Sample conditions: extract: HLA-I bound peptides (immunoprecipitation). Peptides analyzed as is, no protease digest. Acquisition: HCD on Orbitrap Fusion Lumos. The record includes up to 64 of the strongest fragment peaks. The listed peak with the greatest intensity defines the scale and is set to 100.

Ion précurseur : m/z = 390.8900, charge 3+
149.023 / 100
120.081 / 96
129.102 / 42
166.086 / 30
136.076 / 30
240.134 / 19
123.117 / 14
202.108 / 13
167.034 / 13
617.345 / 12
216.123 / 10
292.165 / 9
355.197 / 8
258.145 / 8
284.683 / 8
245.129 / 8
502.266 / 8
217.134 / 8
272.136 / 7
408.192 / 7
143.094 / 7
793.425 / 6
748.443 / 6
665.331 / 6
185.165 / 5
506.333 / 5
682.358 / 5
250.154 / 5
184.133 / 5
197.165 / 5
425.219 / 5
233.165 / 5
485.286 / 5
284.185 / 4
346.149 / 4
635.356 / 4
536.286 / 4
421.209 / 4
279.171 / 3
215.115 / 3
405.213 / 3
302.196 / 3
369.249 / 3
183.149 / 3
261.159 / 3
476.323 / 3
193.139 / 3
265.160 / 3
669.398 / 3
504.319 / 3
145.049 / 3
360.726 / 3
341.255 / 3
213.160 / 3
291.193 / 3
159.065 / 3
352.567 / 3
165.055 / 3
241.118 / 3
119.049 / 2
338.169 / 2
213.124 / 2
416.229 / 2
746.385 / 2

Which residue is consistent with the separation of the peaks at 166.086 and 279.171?
Spacing 113.085 -> leucine or isoleucine (L/I), residue mass 113.084.

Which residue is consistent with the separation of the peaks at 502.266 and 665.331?
The gap is 163.065, which matches tyrosine (Y), residue mass 163.063.

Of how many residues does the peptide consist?
Its length is 9 residues.

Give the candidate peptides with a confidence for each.
* KEPFYKVLF 0.99

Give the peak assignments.
y1 166.086, y2 279.171, y4 506.333, y5 669.398, b2 258.145, b3 355.197, b4 502.266, b5 665.331, b6 793.425, y2-18 261.159, b2-18 240.134, b2-17 241.118, b3-17 338.169, internal KVL 341.255, internal PFY 408.192, internal YKVL 504.319, internal PFYK 536.286, internal PFYKV 635.356, internal PFYKVL 748.443, immonium F 120.081, immonium Y 136.076

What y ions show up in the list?
y1, y2, y4 and y5.

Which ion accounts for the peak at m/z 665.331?
Assignment for m/z 665.331: b5, i.e. the first 5 residues (KEPFY), charge 1+.

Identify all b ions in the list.
b2, b3, b4, b5 and b6.

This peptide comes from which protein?
WD repeat-containing protein 72 (WDR72, Q3MJ13), residues 333 to 341.